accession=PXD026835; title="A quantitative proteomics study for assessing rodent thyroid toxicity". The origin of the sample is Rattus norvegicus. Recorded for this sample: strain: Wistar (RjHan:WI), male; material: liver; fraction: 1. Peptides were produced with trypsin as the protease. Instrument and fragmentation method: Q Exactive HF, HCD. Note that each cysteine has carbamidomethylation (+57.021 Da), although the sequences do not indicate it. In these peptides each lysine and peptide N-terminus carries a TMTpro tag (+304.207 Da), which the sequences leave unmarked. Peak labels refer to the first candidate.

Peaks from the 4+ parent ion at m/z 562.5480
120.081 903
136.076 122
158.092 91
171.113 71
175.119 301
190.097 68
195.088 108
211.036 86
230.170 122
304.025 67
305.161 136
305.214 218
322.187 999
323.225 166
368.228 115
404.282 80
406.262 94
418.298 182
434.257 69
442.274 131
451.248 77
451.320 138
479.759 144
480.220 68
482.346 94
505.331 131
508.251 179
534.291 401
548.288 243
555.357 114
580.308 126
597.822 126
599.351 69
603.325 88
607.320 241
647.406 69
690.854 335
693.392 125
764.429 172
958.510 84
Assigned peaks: 120.081 [Imm-F], 158.092 [y1-NH3], 171.113 [internal-VA], 175.119 [y1], 195.088 [internal-HG], 305.161 [y2-NH3], 305.214 [cleaved tag], 322.187 [y2], 451.248 [b6++], 479.759 [b7++], 508.251 [y4], 548.288 [b8++], 580.308 [b3], 597.822 [b9++], 607.320 [y5], 690.854 [b11++], 693.392 [b4], 764.429 [b5], 958.510 [b7]
Proposed peptides:
#1 MGSLAHGHVADFLVADFR, probability 99%
Modified residues: only the fixed ones; Error: +1.7 ppm; Intensity explained: 65%; Backbone bonds with an ion: 12 of 17; From protein: Ketohexokinase (Khk, Q02974); Protein's organism: Rattus norvegicus; Precursor neutral mass: 2246.163 Da; Specificity: one end was not made by the enzyme; Order taken from the database: M1-S3, A10-D11, F12-L13, A15-D16